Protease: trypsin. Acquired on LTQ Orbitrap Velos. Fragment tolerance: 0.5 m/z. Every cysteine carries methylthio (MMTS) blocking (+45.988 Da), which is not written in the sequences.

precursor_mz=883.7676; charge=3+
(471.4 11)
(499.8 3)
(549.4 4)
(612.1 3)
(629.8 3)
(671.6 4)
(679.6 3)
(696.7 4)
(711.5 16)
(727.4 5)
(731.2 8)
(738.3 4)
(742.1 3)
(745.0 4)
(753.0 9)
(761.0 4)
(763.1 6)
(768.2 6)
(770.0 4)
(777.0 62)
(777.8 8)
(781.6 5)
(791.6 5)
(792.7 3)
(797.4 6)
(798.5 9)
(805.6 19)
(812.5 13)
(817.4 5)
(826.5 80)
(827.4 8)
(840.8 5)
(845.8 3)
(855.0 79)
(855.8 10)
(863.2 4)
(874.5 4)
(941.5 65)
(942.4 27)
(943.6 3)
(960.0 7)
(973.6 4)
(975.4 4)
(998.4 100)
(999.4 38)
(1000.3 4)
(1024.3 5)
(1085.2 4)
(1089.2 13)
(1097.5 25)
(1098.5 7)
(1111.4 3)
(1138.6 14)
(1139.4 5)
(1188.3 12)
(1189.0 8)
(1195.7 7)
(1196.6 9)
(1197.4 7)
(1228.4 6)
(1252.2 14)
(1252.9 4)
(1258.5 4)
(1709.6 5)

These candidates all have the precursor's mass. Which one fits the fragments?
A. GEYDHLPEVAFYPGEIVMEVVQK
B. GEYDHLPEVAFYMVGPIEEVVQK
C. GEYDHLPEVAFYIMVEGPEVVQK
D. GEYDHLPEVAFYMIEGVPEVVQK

GEYDHLPEVAFYMVGPIEEVVQK, labeled B.

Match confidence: high, 99%
Peak annotations:
998.4 y9
826.5 b14^2
855.0 y15^2 or b15^2
941.5 y8
777.0 b13^2
999.4 y9+i
942.4 y8+i
1097.5 y10
805.6 y14^2
711.5 b12^2
1138.6 b20^2
1252.2 b22^2
1089.2 b19^2
812.5 b7
1188.3 b21^2
471.4 b8^2 or y8^2
731.2 y6
1098.5 y10+i
960.0 b17^2
1228.4 y11
549.4 y10^2
770.0 y13^2
1258.5 b11
1111.4 b10
499.8 y9^2
629.8 b11^2